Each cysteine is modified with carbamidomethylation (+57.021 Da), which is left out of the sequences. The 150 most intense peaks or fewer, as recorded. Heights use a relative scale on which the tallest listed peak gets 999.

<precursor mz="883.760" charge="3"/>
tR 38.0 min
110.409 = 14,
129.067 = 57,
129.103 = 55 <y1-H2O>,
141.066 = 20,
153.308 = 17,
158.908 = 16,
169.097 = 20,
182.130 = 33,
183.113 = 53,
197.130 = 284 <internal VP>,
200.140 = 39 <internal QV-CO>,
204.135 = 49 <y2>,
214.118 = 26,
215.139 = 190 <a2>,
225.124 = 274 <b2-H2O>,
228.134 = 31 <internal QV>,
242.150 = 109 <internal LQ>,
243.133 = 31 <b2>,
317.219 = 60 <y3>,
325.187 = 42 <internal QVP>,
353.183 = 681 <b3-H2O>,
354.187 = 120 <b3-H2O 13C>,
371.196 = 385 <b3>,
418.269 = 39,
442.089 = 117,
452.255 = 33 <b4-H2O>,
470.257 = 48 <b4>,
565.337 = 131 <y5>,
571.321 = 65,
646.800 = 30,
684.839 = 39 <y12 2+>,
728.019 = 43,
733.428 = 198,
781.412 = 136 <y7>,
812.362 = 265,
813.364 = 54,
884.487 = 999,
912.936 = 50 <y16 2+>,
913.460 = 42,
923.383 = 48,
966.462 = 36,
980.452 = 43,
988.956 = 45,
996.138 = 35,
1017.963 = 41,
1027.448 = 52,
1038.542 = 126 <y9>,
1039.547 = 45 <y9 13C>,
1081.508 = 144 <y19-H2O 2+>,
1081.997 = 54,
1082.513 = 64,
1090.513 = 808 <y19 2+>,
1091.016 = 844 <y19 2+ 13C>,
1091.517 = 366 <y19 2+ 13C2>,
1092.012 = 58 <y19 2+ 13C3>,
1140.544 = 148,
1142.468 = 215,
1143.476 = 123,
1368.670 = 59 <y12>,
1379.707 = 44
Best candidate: ELQVPEENRADSQDEKSQ[Deamidated]TFLGK, 90%
Modified residues: deamidation on Q18
Molecular formula: C111H177N31O44
Bond coverage: 10 of 22
Precursor neutral mass: 2648.258 Da
Stretches of unproven order: E1-L2, P5-E7, N8-D11, S12-D14, E15-K16, S17-Q18, T19-F20, G22-K23

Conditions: Taxon: Homo sapiens. The proteins underwent trypsin digestion. Fragmentation was done with HCD.